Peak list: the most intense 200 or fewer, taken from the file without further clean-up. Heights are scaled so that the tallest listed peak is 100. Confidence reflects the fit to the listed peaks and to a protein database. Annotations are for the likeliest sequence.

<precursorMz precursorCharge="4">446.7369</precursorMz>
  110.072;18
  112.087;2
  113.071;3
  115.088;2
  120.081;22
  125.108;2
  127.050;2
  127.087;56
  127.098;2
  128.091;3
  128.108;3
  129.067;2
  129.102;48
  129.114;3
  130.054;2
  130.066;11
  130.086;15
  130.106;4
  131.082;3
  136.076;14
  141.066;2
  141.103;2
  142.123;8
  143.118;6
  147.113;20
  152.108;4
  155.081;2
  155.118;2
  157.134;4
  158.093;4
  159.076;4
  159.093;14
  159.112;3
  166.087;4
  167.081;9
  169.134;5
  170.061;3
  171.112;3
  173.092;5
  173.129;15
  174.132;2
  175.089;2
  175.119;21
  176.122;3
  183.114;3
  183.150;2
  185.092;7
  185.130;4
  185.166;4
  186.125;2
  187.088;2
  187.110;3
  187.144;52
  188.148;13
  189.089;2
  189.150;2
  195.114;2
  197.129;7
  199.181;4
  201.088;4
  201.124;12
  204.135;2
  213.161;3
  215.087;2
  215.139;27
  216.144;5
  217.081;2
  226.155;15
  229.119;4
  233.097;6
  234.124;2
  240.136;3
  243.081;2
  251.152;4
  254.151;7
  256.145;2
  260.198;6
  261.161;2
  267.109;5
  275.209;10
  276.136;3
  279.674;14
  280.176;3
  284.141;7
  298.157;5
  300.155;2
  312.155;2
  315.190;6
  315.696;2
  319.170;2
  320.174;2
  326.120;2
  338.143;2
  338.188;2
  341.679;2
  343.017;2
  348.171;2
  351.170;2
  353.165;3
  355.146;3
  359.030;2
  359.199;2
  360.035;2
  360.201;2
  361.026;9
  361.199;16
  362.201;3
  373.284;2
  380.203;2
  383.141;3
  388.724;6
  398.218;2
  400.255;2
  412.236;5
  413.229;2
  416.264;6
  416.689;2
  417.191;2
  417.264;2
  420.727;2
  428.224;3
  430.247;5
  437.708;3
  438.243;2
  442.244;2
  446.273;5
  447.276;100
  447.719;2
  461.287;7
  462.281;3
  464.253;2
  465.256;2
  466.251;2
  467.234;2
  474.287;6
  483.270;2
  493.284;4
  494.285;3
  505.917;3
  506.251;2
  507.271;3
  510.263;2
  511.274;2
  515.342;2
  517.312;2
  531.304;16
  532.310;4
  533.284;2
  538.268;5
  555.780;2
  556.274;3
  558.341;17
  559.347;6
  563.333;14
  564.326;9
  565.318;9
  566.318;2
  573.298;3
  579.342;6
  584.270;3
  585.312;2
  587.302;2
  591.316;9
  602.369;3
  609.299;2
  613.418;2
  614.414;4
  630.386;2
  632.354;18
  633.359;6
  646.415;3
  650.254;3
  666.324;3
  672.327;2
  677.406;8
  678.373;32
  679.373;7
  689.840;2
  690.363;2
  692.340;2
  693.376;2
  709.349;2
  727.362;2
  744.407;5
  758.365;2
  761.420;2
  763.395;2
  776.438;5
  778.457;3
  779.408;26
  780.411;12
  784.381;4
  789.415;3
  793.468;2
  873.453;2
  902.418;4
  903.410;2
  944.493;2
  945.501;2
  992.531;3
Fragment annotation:
127.087 a1
128.091 a1 M+1
129.102 y1-H2O
130.086 y1-NH3
147.113 y1
155.081 b1
159.093 immonium W
226.155 a2
254.151 b2
275.209 y2
279.674 y4 2+
280.176 y4 2+ M+1
298.157 b5-NH3 2+
300.155 internal DLA
315.190 y5 2+
412.236 internal PWK
420.727 b7 2+
428.224 y7-H2O 2+
461.287 y3
483.270 internal APWK
558.341 y4
559.347 y4 M+1
709.349 b6-H2O
727.362 b6
744.407 y6
873.453 y7
944.493 y8
945.501 y8 M+1
Assignment: (+57.02)-PVTEKDLAEDAPWKK, probability 40% or PVTEK(+57.02)DLAEDAPWKK, probability 30%
The peaks do not settle the modification site.
Observed mass: 1782.918 Da

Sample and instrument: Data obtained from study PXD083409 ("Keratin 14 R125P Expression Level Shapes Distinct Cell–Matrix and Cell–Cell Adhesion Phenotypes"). The sample was taken from Homo sapiens. Recorded for this sample: material: integrin adhesion complexes from keratinocytes; time: 72 h culture; extract: DTBP-crosslinked integrin adhesion complex isolation, in-gel trypsin digestion. The protease used was trypsin. Instrument | Q Exactive HF.